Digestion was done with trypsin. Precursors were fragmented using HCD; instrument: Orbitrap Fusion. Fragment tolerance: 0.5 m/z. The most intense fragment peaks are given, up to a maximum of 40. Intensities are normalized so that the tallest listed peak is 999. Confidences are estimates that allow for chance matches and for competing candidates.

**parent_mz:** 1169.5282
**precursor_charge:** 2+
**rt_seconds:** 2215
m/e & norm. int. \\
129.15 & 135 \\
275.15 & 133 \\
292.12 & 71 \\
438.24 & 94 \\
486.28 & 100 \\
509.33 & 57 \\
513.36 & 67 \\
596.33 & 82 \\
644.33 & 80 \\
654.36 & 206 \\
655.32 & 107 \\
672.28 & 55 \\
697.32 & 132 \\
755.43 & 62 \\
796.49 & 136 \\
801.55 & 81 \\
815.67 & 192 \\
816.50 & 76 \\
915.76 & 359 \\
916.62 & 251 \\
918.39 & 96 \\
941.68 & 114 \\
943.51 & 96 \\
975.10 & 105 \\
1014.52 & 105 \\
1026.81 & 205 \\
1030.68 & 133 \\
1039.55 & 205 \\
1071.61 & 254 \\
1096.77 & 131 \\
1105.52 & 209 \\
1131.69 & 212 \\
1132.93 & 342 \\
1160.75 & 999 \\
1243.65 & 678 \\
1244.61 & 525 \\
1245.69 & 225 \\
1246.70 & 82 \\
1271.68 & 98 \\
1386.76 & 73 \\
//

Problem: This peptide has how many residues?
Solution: 20 residues.

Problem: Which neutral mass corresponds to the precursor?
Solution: (m/z − 1.00728) × 2 = 2337.042 Da.

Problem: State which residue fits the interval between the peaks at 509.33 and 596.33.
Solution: The interval measures 87.00 and matches serine (S), residue mass 87.03.

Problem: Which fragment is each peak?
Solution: [(275.15, "y2 +KK"), (438.24, "y3 +Y"), (509.33, "y4 +A"), (596.33, "y5 +S"), (697.32, "y6 +T"), (796.49, "y7 +V"), (943.51, "y8 +F"), (1014.52, "y9 +A"), (1271.68, "y11 +KE"), (1386.76, "y12 +D"), (918.39, "y16^2"), (975.10, "y17^2 +N"), (1039.55, "y18^2 +E"), (915.76, "b16^2"), (129.15, "y1-H2O"), (1030.68, "y18-H2O^2"), (486.28, "b4-H2O"), (672.28, "b6-H2O"), (1160.75, "p-H2O^2")]

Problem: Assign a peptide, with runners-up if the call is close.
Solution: EMENGEFDDKEAFVTSAYKK - 0.99